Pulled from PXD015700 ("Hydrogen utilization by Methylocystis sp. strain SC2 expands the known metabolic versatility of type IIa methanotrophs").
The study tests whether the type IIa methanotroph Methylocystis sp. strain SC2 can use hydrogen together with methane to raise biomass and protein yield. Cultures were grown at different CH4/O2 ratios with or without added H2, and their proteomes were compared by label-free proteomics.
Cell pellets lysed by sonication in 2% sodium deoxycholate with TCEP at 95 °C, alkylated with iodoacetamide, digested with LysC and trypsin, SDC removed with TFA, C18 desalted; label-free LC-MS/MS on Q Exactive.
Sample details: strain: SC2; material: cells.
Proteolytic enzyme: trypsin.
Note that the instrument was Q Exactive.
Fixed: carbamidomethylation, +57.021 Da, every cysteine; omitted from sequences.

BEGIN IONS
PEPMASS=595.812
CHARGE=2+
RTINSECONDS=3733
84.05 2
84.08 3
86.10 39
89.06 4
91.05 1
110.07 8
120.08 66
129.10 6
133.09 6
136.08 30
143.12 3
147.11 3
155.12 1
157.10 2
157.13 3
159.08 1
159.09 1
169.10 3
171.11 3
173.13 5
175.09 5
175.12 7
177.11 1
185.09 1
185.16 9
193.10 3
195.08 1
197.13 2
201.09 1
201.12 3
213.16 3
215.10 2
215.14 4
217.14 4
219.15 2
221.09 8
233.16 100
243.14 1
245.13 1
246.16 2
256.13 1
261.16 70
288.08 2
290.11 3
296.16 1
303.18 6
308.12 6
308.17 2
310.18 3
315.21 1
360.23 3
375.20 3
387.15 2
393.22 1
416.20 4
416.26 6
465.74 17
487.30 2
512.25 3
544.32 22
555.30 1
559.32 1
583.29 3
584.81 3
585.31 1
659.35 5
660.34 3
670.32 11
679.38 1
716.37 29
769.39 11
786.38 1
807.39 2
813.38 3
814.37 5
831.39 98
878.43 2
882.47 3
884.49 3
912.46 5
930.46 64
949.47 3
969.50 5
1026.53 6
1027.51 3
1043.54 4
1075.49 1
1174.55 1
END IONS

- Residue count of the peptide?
  Peptide length = 12 residues.

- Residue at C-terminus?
  Arginine, written R.

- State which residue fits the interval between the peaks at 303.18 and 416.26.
  A difference of 113.08 is observed; it matches leucine or isoleucine (L/I), residue mass 113.08.

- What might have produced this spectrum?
  FLVDGDGALGAR [99%]

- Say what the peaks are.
  y1 175.12
y2 246.16
y3 303.18
y4 416.26
y5 487.30
y6 544.32
y7 659.35
y8 716.37
y9 831.39
y9++ 416.20
y10 930.46
y10++ 465.74
y11 1043.54
b2 261.16
b3 360.23
y9-H2O 813.38
y9-NH3 814.37
y10-H2O 912.46
y11-NH3 1026.53
a2 233.16
internal LG-CO 143.12
internal LG 171.11
internal LV-CO 185.16
internal LV 213.16
internal VD 215.10
internal DGD 288.08
internal VDGD 387.15
L/I immonium 86.10
F immonium 120.08

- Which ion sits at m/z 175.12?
  That peak, m/z 175.12, is y1: the last residue (R), charge 1+.

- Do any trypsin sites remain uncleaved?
  None.